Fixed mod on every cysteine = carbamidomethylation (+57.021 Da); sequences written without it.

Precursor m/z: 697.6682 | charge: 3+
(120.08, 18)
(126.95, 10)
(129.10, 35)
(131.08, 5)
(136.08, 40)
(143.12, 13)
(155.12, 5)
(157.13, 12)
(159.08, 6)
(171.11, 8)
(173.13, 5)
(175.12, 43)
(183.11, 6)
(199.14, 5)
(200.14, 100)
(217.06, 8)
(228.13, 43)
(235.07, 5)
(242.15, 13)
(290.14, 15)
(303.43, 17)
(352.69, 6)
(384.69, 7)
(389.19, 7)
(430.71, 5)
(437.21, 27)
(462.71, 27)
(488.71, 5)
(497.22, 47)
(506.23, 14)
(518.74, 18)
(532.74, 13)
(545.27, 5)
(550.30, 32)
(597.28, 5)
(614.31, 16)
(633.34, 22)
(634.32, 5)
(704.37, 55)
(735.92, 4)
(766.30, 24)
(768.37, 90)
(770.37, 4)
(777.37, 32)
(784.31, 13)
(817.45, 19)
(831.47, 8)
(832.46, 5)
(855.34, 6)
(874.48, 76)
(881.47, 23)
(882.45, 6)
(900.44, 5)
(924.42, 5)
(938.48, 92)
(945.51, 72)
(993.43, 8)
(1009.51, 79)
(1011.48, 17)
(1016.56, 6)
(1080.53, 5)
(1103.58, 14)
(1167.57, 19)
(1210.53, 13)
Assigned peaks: 175.12 -> y1 +R, 290.14 -> y2 +D, 437.21 -> y3 +F, 550.30 -> y4 +L, 768.37 -> y6 +SM, 384.69 -> y6++, 881.47 -> y7 +L, 938.48 -> y8 +G, 1009.51 -> y9 +A, 1080.53 -> y10 +A, 1167.57 -> y11 +S, 228.13 -> b2 +NI, 614.31 -> b5 +KEE, 777.37 -> b6 +Y, 389.19 -> b6++, 924.42 -> b7 +M[Oxidation], 462.71 -> b7++, 506.23 -> b8++ +S, 1210.53 -> b11 +AAG, 993.43 -> b8-H2O, 497.22 -> b8-H2O++, 532.74 -> b9-H2O++, 200.14 -> a2, 131.08 -> internal SA-CO, 143.12 -> internal GL-CO, 159.08 -> internal SA, 171.11 -> internal GL, 217.06 -> internal M[Oxidation]S-H2O, 235.07 -> internal M[Oxidation]S, 242.15 -> internal AGL, 120.08 -> immonium F, 136.08 -> immonium Y
Putative peptide: NIKEEYM[Oxidation]SAAGLSMLFDR
Posterior probability: 99%
PTMs: oxidation on M7
Molecular formula: C90H143N23O30S2
Calculated monoisotopic mass: 2089.9813 Da
Error: +0.7 ppm
Share of listed intensity explained: 64%
Cleavages seen: 13 of 17
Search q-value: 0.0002
Measured neutral mass: 2089.983 Da
Residues whose order the peaks leave open: N1-I2, K3-E5, S13-M14

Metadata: Digested with trypsin. Fragmentation type: HCD.